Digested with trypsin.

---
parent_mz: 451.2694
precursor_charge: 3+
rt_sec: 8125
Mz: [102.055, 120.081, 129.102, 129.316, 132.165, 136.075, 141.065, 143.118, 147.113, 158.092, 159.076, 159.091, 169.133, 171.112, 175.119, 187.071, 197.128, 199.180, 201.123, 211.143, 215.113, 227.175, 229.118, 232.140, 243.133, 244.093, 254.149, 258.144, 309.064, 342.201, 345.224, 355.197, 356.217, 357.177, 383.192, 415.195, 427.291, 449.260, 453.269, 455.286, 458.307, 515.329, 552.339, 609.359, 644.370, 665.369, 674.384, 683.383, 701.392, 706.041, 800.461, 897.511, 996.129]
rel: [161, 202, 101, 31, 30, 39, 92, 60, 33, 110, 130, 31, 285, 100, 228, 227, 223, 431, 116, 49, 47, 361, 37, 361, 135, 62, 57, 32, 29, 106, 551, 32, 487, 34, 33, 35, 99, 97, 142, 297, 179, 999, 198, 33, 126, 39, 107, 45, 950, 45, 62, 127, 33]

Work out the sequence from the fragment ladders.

The precursor ion (m/z 451.2694, charge 3+) has a neutral mass of 1350.786 Da.

y ions read from the C-terminal end; the starting point is water plus a proton (19.018):
y1 175.119: +156.101 = R
y2 232.140: +57.021 = G
y3 345.224: +113.084 = L/I
y4 458.307: +113.083 = L/I
y5 515.329: +57.022 = G
y6 644.370: +129.041 = E
y7 701.392: +57.022 = G
y8 800.461: +99.069 = V
y9 897.511: +97.050 = P
From the final y ion to the full peptide (MH+): 454.28 = a gap that this step does not resolve

b ladder as read from the N-terminus, with a proton (1.007) as the base:
b2 227.175: +226.168 = perhaps L/I + L/I
b3 356.217: +129.042 = E
b4 455.286: +99.069 = V
b5 552.339: +97.053 = P

These singly charged ions give only part of the sequence: <226.168>EVPVGEGLLGR. Any L could be I.

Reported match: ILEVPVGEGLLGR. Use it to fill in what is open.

The gap of 226.168 is IL, calculated 226.168.
Whole peptide: calculated 1350.787 Da, measured 1350.786.

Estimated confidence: 99%
Fragment assignments: 102.055 -> immonium E | 143.118 -> internal-GL-CO | 158.092 -> y1-NH3 | 159.076 -> internal-GE-CO | 169.133 -> internal-VP-CO | 171.112 -> internal-GL | 175.119 -> y1 | 187.071 -> internal-GE | 197.128 -> internal-VP | 199.180 -> a2 | 201.123 -> internal-EV-CO | 215.113 -> y2-NH3 | 227.175 -> b2 | 229.118 -> internal-EV | 232.140 -> y2 | 243.133 -> internal-LE | 244.093 -> internal-GEG | 254.149 -> internal-PVG | 342.201 -> internal-LEV | 345.224 -> y3 | 356.217 -> b3 | 357.177 -> internal-GEGL | 383.192 -> internal-PVGE | 427.291 -> a4 | 449.260 -> y9++ | 455.286 -> b4 | 458.307 -> y4 | 515.329 -> y5 | 552.339 -> b5 | 644.370 -> y6 | 683.383 -> y7-H2O | 701.392 -> y7 | 800.461 -> y8 | 897.511 -> y9